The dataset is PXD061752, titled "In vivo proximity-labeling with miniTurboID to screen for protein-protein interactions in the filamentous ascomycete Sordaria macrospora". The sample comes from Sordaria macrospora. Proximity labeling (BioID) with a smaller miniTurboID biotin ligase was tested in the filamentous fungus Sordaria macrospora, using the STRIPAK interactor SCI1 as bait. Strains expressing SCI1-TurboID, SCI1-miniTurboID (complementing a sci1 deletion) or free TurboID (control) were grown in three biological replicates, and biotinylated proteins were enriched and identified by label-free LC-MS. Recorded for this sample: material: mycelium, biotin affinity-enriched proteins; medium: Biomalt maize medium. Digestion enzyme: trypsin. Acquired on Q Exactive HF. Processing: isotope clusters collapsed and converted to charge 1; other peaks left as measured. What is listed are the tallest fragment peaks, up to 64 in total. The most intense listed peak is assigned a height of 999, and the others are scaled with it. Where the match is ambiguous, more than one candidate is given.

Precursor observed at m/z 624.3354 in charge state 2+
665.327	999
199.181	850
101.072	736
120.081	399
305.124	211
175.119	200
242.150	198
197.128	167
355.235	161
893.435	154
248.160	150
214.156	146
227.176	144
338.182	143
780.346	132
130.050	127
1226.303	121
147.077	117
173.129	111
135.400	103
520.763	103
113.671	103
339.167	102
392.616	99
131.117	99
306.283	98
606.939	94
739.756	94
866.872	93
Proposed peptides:
1. ILQIDPTEYR - firm, 99%
Formula: C56H90N14O18 | Intensity explained: 62% | Bonds covered: 6 of 9 | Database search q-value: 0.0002 | Source protein: Coatomer subunit alpha (SMACR_03535, A0A8S8ZZB5) | Position in protein: 601-610 | Measured neutral mass: 1246.656 Da
Peak labels:
immonium Q 101.072
y1 175.119
a2 199.181
internal LQ-CO 214.156
b2 227.176
internal LQ 242.150
y2 338.182
b3 355.235
y5 665.327
y6 780.346
y7 893.435